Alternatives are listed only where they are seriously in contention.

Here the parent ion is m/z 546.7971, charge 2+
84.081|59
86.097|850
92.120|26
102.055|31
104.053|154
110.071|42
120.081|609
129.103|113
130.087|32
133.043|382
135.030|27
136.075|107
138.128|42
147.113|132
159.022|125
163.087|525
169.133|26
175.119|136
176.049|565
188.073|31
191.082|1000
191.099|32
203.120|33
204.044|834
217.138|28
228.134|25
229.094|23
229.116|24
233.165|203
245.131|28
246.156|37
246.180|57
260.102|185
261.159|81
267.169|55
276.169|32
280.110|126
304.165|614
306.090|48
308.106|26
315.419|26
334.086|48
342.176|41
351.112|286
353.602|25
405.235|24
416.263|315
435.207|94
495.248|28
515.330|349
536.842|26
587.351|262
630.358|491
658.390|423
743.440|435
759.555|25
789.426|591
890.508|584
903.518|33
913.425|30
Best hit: [Carbamyl]-FIMAGGNLVK 0.85; none of these 0.15
Modified residues: carbamylation on the N-terminus
Molecular formula: C49H81N13O13S
Monoisotopic mass: 1091.5798 Da
Mass error: -0.1 ppm
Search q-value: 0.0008
Protein: Rab GDP dissociation inhibitor (NEMVEDRAFT_v1g163393, A7RW44)
Species: Nematostella vectensis
Order not fixed by the main ion series: G5-L8
Peak annotations: K-NH3 immonium = 84.08 | L/I immonium = 86.10 | M immonium = 104.05 | F immonium = 120.08 | y1-H2O = 129.10 | y1-NH3 = 130.09 | y1 = 147.11 | a1 = 163.09 | b1 = 191.08 | IM-CO internal = 217.14 | NL internal = 228.13 | GGN internal = 229.09 | IM internal = 245.13 | y2 = 246.18 | a2 = 276.17 | b2 = 304.17 | GGNL internal = 342.18 | b3 = 435.21 | y6 = 587.35 | y7 = 658.39 | y8 = 789.43

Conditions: The sample derives from Nematostella vectensis. The protease here was trypsin. Run on Q Exactive. Processing: isotope clusters collapsed and converted to charge 1; other peaks left as measured.